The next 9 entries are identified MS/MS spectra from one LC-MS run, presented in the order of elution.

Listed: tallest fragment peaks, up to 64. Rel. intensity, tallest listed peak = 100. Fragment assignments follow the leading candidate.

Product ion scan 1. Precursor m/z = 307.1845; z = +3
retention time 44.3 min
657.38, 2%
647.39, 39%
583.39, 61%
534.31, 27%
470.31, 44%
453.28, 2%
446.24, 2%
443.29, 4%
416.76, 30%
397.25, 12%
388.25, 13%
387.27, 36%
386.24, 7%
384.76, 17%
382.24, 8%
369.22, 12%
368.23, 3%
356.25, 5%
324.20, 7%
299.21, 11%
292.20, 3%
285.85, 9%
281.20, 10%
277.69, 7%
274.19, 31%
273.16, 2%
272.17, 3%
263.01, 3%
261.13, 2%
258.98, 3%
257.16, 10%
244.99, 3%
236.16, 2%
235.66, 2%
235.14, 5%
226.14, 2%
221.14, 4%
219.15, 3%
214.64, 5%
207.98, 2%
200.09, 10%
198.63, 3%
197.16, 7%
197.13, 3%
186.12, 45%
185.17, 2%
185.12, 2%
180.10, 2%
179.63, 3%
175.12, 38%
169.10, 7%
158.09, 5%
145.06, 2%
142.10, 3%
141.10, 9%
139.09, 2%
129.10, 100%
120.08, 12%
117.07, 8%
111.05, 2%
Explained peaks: 175.12 y1 +R, 274.19 y2 +V, 387.27 y3 +I, 534.31 y4 +M[Oxidation], 647.39 y5 +I, 324.20 y5++, 388.25 y6++ +K, 416.76 y7++ +G, 145.06 b2 +SG, 273.16 b3 +K, 386.24 b4 +I, 158.09 y1-NH3, 257.16 y2-NH3, 470.31 y4-CH4SO, 583.39 y5-CH4SO, 292.20 y5-CH4SO++, 356.25 y6-CH4SO++, 384.76 y7-CH4SO++, 368.23 b4-H2O, 117.07 a2, 285.85 parent-CH4SO+++, 299.21 GKI internal, 446.24 GKIM[Oxidation] internal
Top candidate: SGKIM[Oxidation]IVR
Probability: 99%

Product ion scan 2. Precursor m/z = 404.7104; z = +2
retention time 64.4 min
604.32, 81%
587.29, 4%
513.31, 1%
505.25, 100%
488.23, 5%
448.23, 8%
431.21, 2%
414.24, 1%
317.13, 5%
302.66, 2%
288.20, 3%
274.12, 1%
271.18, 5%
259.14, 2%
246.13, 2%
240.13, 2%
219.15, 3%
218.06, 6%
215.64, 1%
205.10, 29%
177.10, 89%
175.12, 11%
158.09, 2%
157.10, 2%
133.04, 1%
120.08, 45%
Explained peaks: 175.12 y1 +R, 288.20 y2 +I, 448.23 y3 +C[Carbamidomethyl], 505.25 y4 +G, 604.32 y5 +V, 302.66 y5++, 205.10 b2 +GF, 158.09 y1-NH3, 271.18 y2-NH3, 431.21 y3-NH3, 488.23 y4-NH3, 587.29 y5-NH3, 177.10 a2, 157.10 VG internal, 218.06 GC[Carbamidomethyl] internal, 246.13 C[Carbamidomethyl]I-CO internal, 274.12 C[Carbamidomethyl]I internal, 317.13 VGC[Carbamidomethyl] internal, 120.08 imm F, 133.04 imm C(cam)
Top candidate: GFVGC[Carbamidomethyl]IR
Probability: 99%

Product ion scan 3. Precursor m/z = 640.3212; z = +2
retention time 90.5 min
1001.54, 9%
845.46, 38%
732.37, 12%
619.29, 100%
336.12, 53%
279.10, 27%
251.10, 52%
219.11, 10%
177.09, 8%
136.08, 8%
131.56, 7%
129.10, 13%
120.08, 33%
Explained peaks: 619.29 y6, 732.37 y7 +I, 845.46 y8 +L, 1001.54 y10 +GV, 279.10 b2 +DY, 336.12 b3 +G, 129.10 y1-H2O, 251.10 a2, 136.08 imm Y
Top candidate: DYGVLIPC[Carbamidomethyl]GTGK
Probability: 90%

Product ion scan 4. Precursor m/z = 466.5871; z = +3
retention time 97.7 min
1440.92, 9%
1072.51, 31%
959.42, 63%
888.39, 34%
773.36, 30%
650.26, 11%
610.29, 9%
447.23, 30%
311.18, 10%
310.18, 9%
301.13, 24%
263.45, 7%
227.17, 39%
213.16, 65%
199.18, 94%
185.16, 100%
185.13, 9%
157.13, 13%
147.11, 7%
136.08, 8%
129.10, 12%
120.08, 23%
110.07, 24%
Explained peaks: 147.11 y1 +K, 310.18 y2 +Y, 447.23 y3 +H, 610.29 y4 +Y, 773.36 y5 +Y, 888.39 y6 +D, 959.42 y7 +A, 1072.51 y8 +L, 213.16 b2 +VL, 129.10 y1-H2O, 185.16 a2, 157.13 LA-CO internal, 185.13 LA internal, 199.18 LI-CO internal, 227.17 LI internal, 301.13 YH internal, 110.07 imm H, 136.08 imm Y
Top candidate: VLILADYYHYK
Probability: 99%

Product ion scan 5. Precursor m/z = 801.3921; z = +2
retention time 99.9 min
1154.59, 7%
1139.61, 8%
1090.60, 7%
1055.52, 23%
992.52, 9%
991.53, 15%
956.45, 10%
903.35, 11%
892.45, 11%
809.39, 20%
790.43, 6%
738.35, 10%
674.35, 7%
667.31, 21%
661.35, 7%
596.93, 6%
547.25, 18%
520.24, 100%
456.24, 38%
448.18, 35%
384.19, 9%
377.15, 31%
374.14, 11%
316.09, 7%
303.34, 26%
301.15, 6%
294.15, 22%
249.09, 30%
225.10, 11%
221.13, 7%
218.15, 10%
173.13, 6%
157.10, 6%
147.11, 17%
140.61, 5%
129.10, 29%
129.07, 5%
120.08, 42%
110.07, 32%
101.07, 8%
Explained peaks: 147.11 y1 +K, 294.15 y2 +M[Oxidation], 520.24 y4 +PE, 667.31 y5 +F, 738.35 y6 +A, 809.39 y7 +A, 956.45 y8 +F, 1055.52 y9 +V, 1154.59 y10 +V, 249.09 b2 +M[Oxidation]T, 377.15 b3 +Q, 448.18 b4 +A, 547.25 b5 +V, 129.10 y1-H2O, 456.24 y4-CH4SO, 674.35 y6-CH4SO, 892.45 y8-CH4SO, 1090.60 y10-CH4SO, 384.19 b4-CH4SO, 301.15 TQA internal, 374.14 PEM[Oxidation] internal, 101.07 imm Q, 120.08 imm F
Top candidate: M[Oxidation]TQAVVFAAFPEM[Oxidation]K
Probability: 99%

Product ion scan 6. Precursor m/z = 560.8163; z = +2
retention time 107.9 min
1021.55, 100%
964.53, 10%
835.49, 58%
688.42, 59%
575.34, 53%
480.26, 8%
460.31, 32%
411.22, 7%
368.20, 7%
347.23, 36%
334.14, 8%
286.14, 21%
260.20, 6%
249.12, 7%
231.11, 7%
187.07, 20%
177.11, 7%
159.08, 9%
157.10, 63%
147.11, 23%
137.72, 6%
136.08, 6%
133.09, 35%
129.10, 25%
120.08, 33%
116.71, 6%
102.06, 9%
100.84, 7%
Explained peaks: 147.11 y1 +K, 260.20 y2 +L, 347.23 y3 +S, 460.31 y4 +L, 575.34 y5 +D, 688.42 y6 +L, 835.49 y7 +F, 964.53 y8 +E, 1021.55 y9 +G, 157.10 b2 +VG, 286.14 b3 +E, 129.10 a2, 159.08 GE-CO internal, 187.07 GE internal, 334.14 GEF internal, 102.06 imm E, 120.08 imm F
Top candidate: VGEFLDLSLK
Probability: 99%

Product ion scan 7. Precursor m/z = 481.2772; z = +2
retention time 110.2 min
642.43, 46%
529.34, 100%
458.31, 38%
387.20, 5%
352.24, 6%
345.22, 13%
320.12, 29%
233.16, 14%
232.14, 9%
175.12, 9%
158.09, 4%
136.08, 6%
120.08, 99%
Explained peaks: 175.12 y1 +R, 232.14 y2 +G, 345.22 y3 +I, 458.31 y4 +L, 529.34 y5 +A, 642.43 y6 +L, 320.12 b3 +GDF, 158.09 y1-NH3, 120.08 imm F
Top candidate: GDFLALIGR
Probability: 99%

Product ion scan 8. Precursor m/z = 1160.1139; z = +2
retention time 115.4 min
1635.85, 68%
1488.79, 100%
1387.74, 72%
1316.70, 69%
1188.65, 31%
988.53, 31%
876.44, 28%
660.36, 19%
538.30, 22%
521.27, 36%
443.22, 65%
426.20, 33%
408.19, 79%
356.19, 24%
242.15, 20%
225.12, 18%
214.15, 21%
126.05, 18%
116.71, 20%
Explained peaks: 660.36 y6, 988.53 y9 +INT, 1188.65 y11 +TV, 1316.70 y13 +GA, 1387.74 y14 +A, 1488.79 y15 +T, 1635.85 y16 +F, 242.15 b2 +QI, 356.19 b3 +N, 443.22 b4 +S, 225.12 b2-NH3, 426.20 b4-NH3, 538.30 b5-H2O, 214.15 a2
Top candidate: QINSLQFTAGATVINTAIEEAK
Probability: 90%

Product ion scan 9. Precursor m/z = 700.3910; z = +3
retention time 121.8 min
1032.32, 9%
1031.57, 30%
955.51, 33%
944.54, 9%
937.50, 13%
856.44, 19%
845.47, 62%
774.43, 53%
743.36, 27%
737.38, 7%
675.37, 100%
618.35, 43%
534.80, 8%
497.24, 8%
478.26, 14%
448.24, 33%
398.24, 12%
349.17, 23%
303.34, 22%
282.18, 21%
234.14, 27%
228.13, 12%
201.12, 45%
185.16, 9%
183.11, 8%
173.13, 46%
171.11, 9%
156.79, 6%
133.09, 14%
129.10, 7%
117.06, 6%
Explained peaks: 618.35 y6, 675.37 y7 +G, 774.43 y8 +V, 845.47 y9 +A, 944.54 y10 +V, 1031.57 y11 +S, 201.12 b2 +TV, 743.36 b7, 856.44 b8 +L, 955.51 b9 +V, 129.10 y1-H2O, 183.11 b2-H2O, 937.50 b9-H2O, 173.13 a2, 171.11 VA internal, 228.13 AVG internal, 398.24 QGVL internal
Top candidate: TVEEQGVLVISVAVGGVVDTK
Probability: 99%

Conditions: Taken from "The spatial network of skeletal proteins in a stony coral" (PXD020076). Biological source: Stylophora pistillata. Protease for the digest: trypsin. Acquisition instrument: Q Exactive HF.